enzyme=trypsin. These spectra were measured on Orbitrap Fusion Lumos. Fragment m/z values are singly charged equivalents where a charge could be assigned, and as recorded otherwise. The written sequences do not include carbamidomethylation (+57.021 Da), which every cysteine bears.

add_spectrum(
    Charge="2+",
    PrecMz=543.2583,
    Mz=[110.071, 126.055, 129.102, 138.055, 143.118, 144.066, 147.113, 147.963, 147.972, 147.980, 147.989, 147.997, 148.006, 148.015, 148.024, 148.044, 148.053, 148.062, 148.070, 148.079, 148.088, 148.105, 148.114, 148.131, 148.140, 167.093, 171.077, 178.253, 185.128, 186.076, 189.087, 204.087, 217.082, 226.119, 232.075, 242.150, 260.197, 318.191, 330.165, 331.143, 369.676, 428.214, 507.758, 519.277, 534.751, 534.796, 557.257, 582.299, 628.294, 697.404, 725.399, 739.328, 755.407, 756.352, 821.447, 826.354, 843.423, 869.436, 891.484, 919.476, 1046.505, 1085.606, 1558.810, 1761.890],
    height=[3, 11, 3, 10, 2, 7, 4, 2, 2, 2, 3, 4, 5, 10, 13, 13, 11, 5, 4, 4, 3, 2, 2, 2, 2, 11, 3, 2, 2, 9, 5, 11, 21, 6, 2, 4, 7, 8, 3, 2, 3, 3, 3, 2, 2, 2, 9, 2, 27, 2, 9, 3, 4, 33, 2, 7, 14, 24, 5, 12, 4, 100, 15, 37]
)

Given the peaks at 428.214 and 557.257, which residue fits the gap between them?
Difference 129.043, in line with glutamate (E) (residue mass 129.043).

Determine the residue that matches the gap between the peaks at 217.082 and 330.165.
A residue mass of 113.084, that of leucine or isoleucine (L/I), matches the observed gap of 113.083.

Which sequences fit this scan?
SEIQAEQDR(+10)
Certainty: very strong, 99%

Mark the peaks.
185.13 y1, 428.21 y3, 557.26 y4, 628.29 y5, 756.35 y6, 869.44 y7, 217.08 b2, 330.17 b3, 739.33 y6-NH3, 369.68 y6-H2O++, 189.09 a2, 534.75 precursor-NH3++